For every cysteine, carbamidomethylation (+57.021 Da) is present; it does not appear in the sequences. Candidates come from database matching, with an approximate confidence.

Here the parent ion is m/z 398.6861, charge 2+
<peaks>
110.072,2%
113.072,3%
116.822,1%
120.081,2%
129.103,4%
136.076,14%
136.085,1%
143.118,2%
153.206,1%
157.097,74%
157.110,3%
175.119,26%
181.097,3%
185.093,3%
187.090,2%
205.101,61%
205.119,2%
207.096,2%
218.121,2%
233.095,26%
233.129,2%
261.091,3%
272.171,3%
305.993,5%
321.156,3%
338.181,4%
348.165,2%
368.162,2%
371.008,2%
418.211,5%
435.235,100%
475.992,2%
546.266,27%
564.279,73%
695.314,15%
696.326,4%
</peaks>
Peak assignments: 136.076 is immonium Y, 157.110 is y1-H2O, 175.119 is y1, 205.101 is a2, 233.095 is b2, 261.091 is internal ME, 321.156 is y2-NH3, 338.181 is y2, 348.165 is y5++, 418.211 is y3-NH3, 435.235 is y3, 546.266 is y4-H2O, 564.279 is y4, 695.314 is y5
Suggested sequence: TMEPYR [0.99]
Modified residues: none | Molecular formula: C34H53N9O11S | Error: -1.1 ppm | Intensity explained: 74% | Species: Homo sapiens | Observed mass: 795.358 Da | Order not fixed by the main ion series: none

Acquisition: Organism(s): Homo sapiens. Proteolysis was carried out with trypsin. Fragmentation: HCD.